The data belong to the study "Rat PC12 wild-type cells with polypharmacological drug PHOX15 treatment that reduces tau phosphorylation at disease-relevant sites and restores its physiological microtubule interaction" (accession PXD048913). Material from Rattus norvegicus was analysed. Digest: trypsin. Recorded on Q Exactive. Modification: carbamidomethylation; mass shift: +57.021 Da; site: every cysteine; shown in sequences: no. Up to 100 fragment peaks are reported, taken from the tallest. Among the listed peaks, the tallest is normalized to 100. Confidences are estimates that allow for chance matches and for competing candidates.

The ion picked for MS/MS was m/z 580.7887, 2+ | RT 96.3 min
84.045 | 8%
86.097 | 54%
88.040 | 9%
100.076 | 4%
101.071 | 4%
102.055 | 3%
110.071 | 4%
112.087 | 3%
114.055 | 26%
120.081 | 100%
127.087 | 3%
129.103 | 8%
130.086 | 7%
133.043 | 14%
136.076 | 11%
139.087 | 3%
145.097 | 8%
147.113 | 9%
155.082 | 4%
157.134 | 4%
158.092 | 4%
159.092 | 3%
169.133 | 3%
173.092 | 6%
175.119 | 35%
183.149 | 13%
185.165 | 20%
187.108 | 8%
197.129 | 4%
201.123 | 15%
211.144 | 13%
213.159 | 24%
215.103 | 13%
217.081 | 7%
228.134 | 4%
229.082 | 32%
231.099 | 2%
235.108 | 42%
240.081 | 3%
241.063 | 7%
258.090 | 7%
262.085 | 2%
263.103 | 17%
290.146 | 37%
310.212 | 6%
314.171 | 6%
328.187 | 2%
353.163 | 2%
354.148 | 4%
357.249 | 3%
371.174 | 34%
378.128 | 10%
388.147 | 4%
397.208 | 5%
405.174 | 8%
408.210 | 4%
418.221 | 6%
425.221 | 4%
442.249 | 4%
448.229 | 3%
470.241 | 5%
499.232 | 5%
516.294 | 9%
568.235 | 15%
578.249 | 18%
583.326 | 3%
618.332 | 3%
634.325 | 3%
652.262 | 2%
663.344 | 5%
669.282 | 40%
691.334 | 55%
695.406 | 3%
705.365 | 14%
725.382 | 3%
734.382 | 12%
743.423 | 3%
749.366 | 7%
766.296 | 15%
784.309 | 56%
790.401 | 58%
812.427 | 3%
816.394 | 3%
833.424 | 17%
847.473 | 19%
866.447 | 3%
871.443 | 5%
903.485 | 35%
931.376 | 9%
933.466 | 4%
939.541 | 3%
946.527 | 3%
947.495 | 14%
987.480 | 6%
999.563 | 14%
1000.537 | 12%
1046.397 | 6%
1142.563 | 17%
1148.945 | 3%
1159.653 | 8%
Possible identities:
* CPIVLCGWR - very high
Modifications: only the fixed ones
Molecular formula: C51H81N15O12S2
Calculated mass: 1159.5631 Da
Precursor mass error: -0.2 ppm
Intensity explained: 29%
Cleavages seen: 7 of 8
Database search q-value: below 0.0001
Organism: Rattus norvegicus
Measured neutral mass: 1159.563 Da
Labelled peaks: 790.401 [y6], 691.334 [y5], 86.097 [immonium L/I], 175.119 [y1], 903.485 [y7], 371.174 [b3], 578.249 [y4], 133.043 [a1], 1000.537 [y8], 258.090 [b2], 418.221 [y3], 310.212 [internal-PIV], 470.241 [b4], 158.092 [y1-NH3], 442.249 [a4], 240.081 [b2-H2O], 159.092 [immonium W], 583.326 [b5], 112.087 [immonium R-NH3], 353.163 [b3-H2O]
Looks chimeric with: DVVLAYPEVR, 2+, precursor 580.82. Ions: 215.103 [b2], 314.171 [b3], 663.344 [y5], 734.382 [y6], 946.527 [y8]